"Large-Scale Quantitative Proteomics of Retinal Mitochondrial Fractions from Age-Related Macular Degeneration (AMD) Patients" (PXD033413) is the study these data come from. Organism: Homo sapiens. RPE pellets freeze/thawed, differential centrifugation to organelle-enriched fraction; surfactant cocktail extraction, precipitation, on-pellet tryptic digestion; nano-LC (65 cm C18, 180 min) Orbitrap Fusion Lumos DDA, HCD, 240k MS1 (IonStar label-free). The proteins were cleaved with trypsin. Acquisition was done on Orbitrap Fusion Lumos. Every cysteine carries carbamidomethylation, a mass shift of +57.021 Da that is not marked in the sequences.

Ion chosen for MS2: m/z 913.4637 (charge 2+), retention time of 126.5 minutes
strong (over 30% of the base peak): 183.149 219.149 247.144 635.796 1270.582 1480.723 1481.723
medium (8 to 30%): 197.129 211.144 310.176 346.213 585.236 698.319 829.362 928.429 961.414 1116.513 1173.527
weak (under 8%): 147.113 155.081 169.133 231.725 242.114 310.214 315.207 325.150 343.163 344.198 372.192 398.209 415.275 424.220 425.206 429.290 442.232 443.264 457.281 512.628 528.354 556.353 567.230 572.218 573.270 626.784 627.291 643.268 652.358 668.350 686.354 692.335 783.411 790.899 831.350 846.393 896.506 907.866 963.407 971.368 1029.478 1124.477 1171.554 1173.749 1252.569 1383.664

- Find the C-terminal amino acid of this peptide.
  The residue is lysine (K).

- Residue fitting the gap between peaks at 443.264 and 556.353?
  Observed difference: 113.089. Matching residue: leucine or isoleucine (L/I). Residue mass: 113.084.

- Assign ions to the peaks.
  - 147.113: y1
- 310.176: y2
- 425.206: y3
- 585.236: y4
- 698.319: y5
- 829.362: y6
- 928.429: y7
- 1029.478: y8
- 1116.513: y9
- 1173.527: y10
- 1270.582: y11
- 635.796: y11^2
- 1383.664: y12
- 692.335: y12^2
- 1480.723: y13
- 247.144: b2
- 346.213: b3
- 443.264: b4
- 556.353: b5
- 567.230: y4-H2O
- 1252.569: y11-H2O
- 626.784: y11-H2O^2
- 219.149: a2
- 528.354: a5
- 155.081: PG internal
- 169.133: VP-CO internal
- 183.149: PL-CO internal
- 197.129: VP internal
- 211.144: PL internal
- 242.114: PGS internal
- 310.214: VPL internal
- 343.163: PGST internal
- 344.198: FVP internal
- 442.232: PGSTV internal
- 457.281: FVPL internal
- 573.270: PGSTVM internal
- 627.291: y11-H2O^2 M+1
- 1481.723: y13 M+1

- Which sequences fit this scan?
  VFVPLPGSTVMLCDYK - 99%

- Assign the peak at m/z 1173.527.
  The identity of the m/z 1173.527 peak is y10: the last 10 residues (GSTVMLCDYK), charge 1+.

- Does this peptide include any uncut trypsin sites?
  Zero missed sites.